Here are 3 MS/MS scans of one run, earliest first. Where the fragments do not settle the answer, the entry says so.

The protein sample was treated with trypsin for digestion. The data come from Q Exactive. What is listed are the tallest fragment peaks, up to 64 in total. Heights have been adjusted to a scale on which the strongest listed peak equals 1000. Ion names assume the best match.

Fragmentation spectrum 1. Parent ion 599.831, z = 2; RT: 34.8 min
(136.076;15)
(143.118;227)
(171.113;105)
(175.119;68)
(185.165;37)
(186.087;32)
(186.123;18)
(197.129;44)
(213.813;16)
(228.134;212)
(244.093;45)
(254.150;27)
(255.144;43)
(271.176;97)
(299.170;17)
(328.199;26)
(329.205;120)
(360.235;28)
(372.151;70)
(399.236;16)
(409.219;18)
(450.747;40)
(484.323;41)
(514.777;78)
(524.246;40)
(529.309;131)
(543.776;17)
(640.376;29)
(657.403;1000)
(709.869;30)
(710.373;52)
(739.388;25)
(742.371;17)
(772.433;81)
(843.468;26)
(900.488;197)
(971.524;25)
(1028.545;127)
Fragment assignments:
| m/z | ion |
|---|---|
| 360.24 | y(3) +GRK |
| 657.40 | y(6) +P[+15.9949]AI |
| 329.21 | y(6)(2+) |
| 772.43 | y(7) +D |
| 843.47 | y(8) +A |
| 900.49 | y(9) +G |
| 450.75 | y(9)(2+) |
| 971.52 | y(10) +A |
| 1028.55 | y(11) +G |
| 514.78 | y(11)(2+) |
| 171.11 | b(2) +GL |
| 228.13 | b(3) +G |
| 299.17 | b(4) +A |
| 640.38 | y(6)-NH3 |
| 409.22 | b(6)-H2O |
| 524.25 | b(7)-H2O |
| 143.12 | a(2) |
| 271.18 | a(4) |
| 186.09 | internal GAG |
| 244.09 | internal GAD |
Interpretation: GLGAGADP[+15.9949]AIGRK
ID confidence: 70%

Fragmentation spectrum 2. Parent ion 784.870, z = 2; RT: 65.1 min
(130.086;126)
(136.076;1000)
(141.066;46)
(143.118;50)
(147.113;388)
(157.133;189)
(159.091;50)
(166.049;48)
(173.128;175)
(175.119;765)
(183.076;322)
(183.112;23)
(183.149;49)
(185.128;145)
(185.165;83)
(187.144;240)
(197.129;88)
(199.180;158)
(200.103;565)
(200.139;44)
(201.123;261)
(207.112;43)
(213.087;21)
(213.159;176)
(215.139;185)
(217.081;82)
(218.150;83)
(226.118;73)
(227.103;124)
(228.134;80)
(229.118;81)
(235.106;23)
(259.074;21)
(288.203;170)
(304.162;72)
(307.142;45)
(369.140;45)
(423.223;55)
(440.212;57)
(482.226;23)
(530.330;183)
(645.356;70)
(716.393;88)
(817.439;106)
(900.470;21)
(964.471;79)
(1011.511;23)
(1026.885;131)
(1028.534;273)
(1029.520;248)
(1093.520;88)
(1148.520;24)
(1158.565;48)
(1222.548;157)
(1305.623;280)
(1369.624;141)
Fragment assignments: no ion series assigned
Interpretation: not identified

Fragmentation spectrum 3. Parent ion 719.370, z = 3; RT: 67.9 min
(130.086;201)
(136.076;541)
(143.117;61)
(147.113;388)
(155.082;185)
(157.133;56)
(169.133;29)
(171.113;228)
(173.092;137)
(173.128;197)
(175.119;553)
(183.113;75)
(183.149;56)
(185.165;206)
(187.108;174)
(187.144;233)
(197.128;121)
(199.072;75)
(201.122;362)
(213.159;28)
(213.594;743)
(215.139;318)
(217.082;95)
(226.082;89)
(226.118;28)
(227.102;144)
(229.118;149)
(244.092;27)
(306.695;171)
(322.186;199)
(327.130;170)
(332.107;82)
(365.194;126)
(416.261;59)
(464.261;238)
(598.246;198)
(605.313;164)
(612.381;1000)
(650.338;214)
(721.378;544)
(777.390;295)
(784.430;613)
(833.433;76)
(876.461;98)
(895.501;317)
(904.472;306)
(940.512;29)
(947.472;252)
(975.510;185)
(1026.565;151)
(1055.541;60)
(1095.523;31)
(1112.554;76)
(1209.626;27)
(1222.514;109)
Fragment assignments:
| m/z | ion |
|---|---|
| 175.12 | y(1) +R |
| 416.26 | y(4) +AVA |
| 612.38 | y(6) +PV |
| 306.70 | y(6)(2+) |
| 784.43 | y(8) +GD |
| 940.51 | y(10) +GV |
| 1055.54 | y(11) +N[+0.9840] |
| 1209.63 | y(13) +PG |
| 605.31 | y(13)(2+) |
| 365.19 | b(4) |
| 464.26 | b(5) +V |
| 650.34 | b(6) +W |
| 721.38 | b(7) +A |
| 947.47 | b(9) +PE |
| 327.13 | internal PGN[+0.9840]G |
Interpretation: AGVHVWAPEPGN[+0.9840]GVGDPVAVAR
ID confidence: 90%